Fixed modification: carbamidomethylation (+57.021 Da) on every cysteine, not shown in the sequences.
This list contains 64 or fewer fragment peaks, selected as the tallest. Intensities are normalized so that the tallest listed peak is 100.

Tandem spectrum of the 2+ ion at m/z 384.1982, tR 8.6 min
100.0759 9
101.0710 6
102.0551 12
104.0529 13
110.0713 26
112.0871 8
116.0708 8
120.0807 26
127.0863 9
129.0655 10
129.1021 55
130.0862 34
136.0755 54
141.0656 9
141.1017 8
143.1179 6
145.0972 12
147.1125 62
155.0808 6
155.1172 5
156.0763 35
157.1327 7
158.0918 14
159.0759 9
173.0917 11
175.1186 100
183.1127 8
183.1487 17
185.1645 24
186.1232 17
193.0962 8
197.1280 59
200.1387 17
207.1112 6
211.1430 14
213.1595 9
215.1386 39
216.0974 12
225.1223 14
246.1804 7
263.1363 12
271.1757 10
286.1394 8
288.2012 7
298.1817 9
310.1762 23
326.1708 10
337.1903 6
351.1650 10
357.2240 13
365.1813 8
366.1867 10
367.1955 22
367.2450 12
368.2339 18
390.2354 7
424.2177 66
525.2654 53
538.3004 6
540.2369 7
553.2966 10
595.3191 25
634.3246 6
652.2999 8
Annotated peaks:
ion	m/z
y1	147.1125
y2	310.1762
y3	367.1955
y4	424.2177
y5	525.2654
y5++	263.1363
y1-H2O	129.1021
y1-NH3	130.0862
b2-H2O	225.1223
b3-H2O	326.1708
a1	102.0551
a2	215.1386
TGG internal	216.0974
imm(Y)	136.0755
Suggested sequence: ELTGGYK (strong, 90%)
Monoisotopic mass: 766.3861 Da
Matched intensity: 40%
Cleavages seen: 5 of 6
Order taken from the database: E1-L2

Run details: Derived from Arabidopsis thaliana. The sample: material: anthers; time: flower stage 12-15; genotype: wild type; extract: anti-FLAG immunoprecipitation. Protein cleavage by trypsin. Precursors were fragmented using HCD; instrument: LTQ.